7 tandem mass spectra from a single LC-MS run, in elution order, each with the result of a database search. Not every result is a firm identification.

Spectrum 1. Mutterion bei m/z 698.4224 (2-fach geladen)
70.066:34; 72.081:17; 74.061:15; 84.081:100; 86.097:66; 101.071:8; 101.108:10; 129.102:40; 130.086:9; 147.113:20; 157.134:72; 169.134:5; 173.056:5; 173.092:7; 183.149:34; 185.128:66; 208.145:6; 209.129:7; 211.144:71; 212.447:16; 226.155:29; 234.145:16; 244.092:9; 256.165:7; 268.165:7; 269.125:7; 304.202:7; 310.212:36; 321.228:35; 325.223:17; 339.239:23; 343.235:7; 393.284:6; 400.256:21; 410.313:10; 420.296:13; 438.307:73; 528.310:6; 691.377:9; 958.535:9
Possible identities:
- KPIVPAVYQGPVK (0.99)
Calculated mass: 1394.8286 Da
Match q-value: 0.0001
Observed mass: 1394.830 Da
Peaks accounted for: 70.066 is P immonium | 72.081 is V immonium | 84.081 is K-NH3 immonium | 86.097 is L/I immonium | 101.071 is Q immonium | 101.108 is a(1) | 129.102 is y(1)-H2O | 130.086 is y(1)-NH3 | 147.113 is y(1) | 183.149 is internal PI-CO | 208.145 is b(2)-H2O | 209.129 is b(2)-NH3 | 211.144 is internal PI | 226.155 is b(2) | 268.165 is internal VPA | 310.212 is internal PIV | 321.228 is b(3)-H2O | 325.223 is y(3)-H2O | 339.239 is b(3) | 343.235 is y(3) | 400.256 is y(4) | 410.313 is a(4) | 420.296 is b(4)-H2O | 438.307 is b(4) | 528.310 is y(5) | 691.377 is y(6) | 958.535 is y(9)

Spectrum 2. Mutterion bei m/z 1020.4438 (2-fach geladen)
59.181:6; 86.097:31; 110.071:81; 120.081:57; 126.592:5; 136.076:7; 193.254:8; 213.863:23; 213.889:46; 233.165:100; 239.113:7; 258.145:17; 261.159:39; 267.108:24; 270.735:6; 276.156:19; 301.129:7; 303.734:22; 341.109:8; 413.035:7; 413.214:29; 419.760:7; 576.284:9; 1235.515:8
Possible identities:
- FIENDDIHDYMAYHEK (0.90)
Calculated mass: 2038.8731 Da
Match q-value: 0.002
Protein match: Phosphoketolase (FTRO_0080320, A0A3F3H105)
Species: Fructobacillus tropaeoli
Observed mass: 2038.873 Da
Peaks accounted for: 86.097 is L/I immonium | 110.071 is H immonium | 120.081 is F immonium | 136.076 is Y immonium | 233.165 is a(2) | 239.113 is internal HE-CO | 258.145 is y(2)-H2O | 261.159 is b(2) | 267.108 is internal HE | 276.156 is y(2) | 301.129 is internal YH | 413.214 is y(3) | 576.284 is y(4)

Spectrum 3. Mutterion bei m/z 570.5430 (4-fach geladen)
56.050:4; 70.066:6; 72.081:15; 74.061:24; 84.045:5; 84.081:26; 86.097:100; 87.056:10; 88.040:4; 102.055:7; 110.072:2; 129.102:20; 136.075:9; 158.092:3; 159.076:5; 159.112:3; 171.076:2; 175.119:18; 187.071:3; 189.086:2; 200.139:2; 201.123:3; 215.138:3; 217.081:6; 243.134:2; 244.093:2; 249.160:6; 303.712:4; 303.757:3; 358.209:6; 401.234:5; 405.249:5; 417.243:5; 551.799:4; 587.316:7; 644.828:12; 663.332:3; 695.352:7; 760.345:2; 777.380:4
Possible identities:
- KYIEENLTDASVDRVEIER (0.99)
Calculated mass: 2278.1441 Da
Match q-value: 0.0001
Protein match: Small ribosomal subunit protein uS3 (rpsC, A0A3F3H220)
Species: Fructobacillus tropaeoli
Observed mass: 2278.143 Da
Peaks accounted for: 72.081 is V immonium | 74.061 is T immonium | 84.045 is E-H2O immonium | 84.081 is K-NH3 immonium | 86.097 is L/I immonium | 87.056 is N immonium | 88.040 is D immonium | 102.055 is E immonium | 136.075 is Y immonium | 158.092 is y(1)-NH3 | 159.076 is internal AS | 175.119 is y(1) | 187.071 is internal DA | 189.086 is internal TD-CO | 215.138 is internal LT | 217.081 is internal TD | 243.134 is internal IE | 244.093 is internal EN | 401.234 is y(6)++ | 405.249 is b(3) | 417.243 is y(3) | 551.799 is y(9)++ | 587.316 is y(10)++ | 644.828 is y(11)++ | 663.332 is b(5) | 695.352 is y(12)++ | 760.345 is b(6)-NH3 | 777.380 is b(6)

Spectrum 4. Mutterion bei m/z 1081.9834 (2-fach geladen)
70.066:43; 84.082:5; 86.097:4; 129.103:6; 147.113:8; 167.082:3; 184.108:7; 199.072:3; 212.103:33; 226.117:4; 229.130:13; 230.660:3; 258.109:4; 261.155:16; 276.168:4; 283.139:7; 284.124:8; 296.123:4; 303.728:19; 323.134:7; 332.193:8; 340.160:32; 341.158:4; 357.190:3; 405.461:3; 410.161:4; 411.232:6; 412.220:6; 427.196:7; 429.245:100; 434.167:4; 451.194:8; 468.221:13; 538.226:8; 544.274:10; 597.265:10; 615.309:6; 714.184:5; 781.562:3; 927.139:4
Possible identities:
- ESPNQQEIDASWYADPANK (0.90)
Calculated mass: 2161.9552 Da
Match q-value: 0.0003
Observed mass: 2161.952 Da
Peaks accounted for: 70.066 is P immonium | 84.082 is K-NH3 immonium | 86.097 is L/I immonium | 129.103 is y(1)-H2O | 147.113 is y(1) | 184.108 is internal PN-CO | 199.072 is b(2)-H2O | 212.103 is internal PN | 258.109 is internal QE | 261.155 is y(2) | 283.139 is internal PAN | 284.124 is internal ADP | 296.123 is b(3)-H2O | 332.193 is y(3) | 340.160 is internal PNQ | 411.232 is y(4)-H2O | 412.220 is y(4)-NH3 | 427.196 is internal SPNQ | 429.245 is y(4) | 468.221 is internal PNQQ | 538.226 is b(5)-H2O | 544.274 is y(5) | 597.265 is internal PNQQE | 615.309 is y(6)

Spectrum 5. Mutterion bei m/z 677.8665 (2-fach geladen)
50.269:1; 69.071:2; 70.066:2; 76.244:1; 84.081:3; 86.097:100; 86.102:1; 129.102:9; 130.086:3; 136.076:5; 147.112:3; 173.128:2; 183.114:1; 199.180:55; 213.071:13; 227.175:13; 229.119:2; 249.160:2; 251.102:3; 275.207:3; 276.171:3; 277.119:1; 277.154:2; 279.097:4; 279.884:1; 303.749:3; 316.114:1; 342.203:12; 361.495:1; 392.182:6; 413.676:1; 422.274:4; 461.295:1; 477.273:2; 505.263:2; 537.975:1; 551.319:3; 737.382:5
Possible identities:
- IIDYLADEFKK (0.99)
Calculated mass: 1353.7180 Da
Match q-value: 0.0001
Protein match: Chaperone protein DnaK (dnaK, A0ABN9YJH5)
Species: Fructobacillus tropaeoli
Observed mass: 1353.718 Da
Peaks accounted for: 84.081 is K-NH3 immonium | 86.097 is L/I immonium | 129.102 is y(1)-H2O | 130.086 is y(1)-NH3 | 136.076 is Y immonium | 147.112 is y(1) | 199.180 is a(2) | 227.175 is b(2) | 229.119 is internal ID | 249.160 is internal YL-CO | 251.102 is internal DY-CO | 275.207 is y(2) | 276.171 is internal FK | 277.119 is internal EF | 277.154 is internal YL | 279.097 is internal DY | 316.114 is internal ADE | 342.203 is b(3) | 392.182 is internal IDY | 422.274 is y(3) | 477.273 is a(4) | 505.263 is b(4) | 551.319 is y(4) | 737.382 is y(6)

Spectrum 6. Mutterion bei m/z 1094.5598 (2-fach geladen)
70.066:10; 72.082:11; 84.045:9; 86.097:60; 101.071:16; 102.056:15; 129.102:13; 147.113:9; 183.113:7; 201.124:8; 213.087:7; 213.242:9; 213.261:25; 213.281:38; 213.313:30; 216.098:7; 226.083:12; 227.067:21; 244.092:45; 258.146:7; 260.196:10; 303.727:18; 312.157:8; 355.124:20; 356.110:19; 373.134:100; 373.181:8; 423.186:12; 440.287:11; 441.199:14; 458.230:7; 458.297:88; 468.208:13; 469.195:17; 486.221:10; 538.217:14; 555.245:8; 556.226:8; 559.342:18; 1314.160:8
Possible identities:
- QDEISVDAVSLETELTPTLK (0.90)
Calculated mass: 2187.1158 Da
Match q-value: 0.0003
Protein match: Inosine 5'-monophosphate dehydrogenase (FTRO_0021870, A0A3F3H032)
Species: Fructobacillus tropaeoli
Observed mass: 2187.105 Da
Peaks accounted for: 70.066 is P immonium | 72.082 is V immonium | 84.045 is E-H2O immonium | 86.097 is L/I immonium | 101.071 is a(1) | 102.056 is E immonium | 129.102 is y(1)-H2O | 147.113 is y(1) | 183.113 is internal IS-H2O | 201.124 is internal IS | 216.098 is a(2) | 226.083 is b(2)-H2O | 227.067 is b(2)-NH3 | 244.092 is b(2) | 258.146 is internal AVS | 260.196 is y(2) | 355.124 is b(3)-H2O | 356.110 is b(3)-NH3 | 373.134 is b(3) | 440.287 is y(4)-H2O | 458.297 is y(4) | 468.208 is b(4)-H2O | 469.195 is b(4)-NH3 | 486.221 is b(4) | 555.245 is b(5)-H2O | 556.226 is b(5)-NH3 | 559.342 is y(5)

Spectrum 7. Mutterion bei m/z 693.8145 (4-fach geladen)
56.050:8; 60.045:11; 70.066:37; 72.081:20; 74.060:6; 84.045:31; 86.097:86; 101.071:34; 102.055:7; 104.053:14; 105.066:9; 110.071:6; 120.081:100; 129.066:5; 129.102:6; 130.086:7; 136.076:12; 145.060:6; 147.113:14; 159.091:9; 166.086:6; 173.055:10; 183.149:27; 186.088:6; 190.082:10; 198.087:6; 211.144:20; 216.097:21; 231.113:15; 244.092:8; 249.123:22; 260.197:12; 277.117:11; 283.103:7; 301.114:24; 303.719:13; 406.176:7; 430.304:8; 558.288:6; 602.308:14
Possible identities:
- EFFGSSQLSQFMDQTNPLGEMNHK (0.60)
- other (0.40)
Observed mass: 2771.229 Da
Peaks accounted for: 60.045 is S immonium | 70.066 is P immonium | 74.060 is y(1)++ | 84.045 is E-H2O immonium | 86.097 is L/I immonium | 101.071 is Q immonium | 102.055 is a(1) | 104.053 is M immonium | 110.071 is H immonium | 120.081 is F immonium | 129.102 is y(1)-H2O | 130.086 is y(1)-NH3 | 145.060 is internal GS | 147.113 is y(1) | 183.149 is internal PL-CO | 198.087 is internal SQ-H2O | 211.144 is internal PL | 216.097 is internal SQ | 244.092 is internal DQ | 249.123 is a(2) | 277.117 is b(2) | 406.176 is b(3)-H2O

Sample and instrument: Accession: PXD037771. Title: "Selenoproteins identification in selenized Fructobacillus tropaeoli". Sampled organism(s): Fructobacillus tropaeoli. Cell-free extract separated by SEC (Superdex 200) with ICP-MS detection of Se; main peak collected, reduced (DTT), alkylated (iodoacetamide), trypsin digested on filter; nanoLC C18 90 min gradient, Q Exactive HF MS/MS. Experimental condition: strain: CRL 2034; material: cell-free extract; medium: MRSf; time: 24 h growth; extract: size-exclusion chromatography selenium peak fraction, trypsin digest. The digesting enzyme was trypsin. The mass spectrometer used was Q Exactive HF, with HCD as the fragmentation method.